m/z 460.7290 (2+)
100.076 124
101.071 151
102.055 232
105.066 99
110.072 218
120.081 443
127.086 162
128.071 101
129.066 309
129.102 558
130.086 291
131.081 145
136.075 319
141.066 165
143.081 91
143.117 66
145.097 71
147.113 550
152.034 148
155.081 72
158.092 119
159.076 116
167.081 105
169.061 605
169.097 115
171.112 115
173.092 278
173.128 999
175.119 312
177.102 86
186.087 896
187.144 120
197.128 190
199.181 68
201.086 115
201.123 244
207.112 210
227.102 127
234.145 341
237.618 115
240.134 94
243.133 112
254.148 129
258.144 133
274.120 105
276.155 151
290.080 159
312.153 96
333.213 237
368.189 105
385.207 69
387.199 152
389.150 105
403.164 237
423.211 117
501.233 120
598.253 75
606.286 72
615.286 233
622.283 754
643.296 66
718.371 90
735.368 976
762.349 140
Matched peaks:
* 147.113 = y1
* 234.145 = y2
* 333.213 = y3
* 622.283 = y5
* 735.368 = y6
* 368.189 = y6++
* 186.087 = b2
* 129.102 = y1-H2O
* 130.086 = y1-NH3
* 423.211 = y7-H2O++
* 169.061 = b2-NH3
* 158.092 = a2
* 389.150 = int(C[+57.0215]EV)
* 403.164 = int(LC[+57.0215]E)
* 101.071 = immonium Q
* 102.055 = immonium E
Plausible peptides:
* GQLC[+57.0215]EVSK | highly likely, 95%
Modified residues: carbamidomethylation on C4 | Elemental formula: C37H65N11O14S | Precursor error: +0.1 ppm | Share of listed intensity explained: 44% | Bonds covered: 5 of 7 | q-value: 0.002 | Observed mass: 919.443 Da

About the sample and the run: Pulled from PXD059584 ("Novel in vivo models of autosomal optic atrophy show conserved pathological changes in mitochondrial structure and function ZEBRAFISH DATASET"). The analysed material came from Danio rerio. Sample details: material: larval heads. Digestion protease: trypsin. For these measurements the instrument was Q Exactive. Peaks come from MaxQuant's processed lists, in which most multiply charged fragments are given as 1+.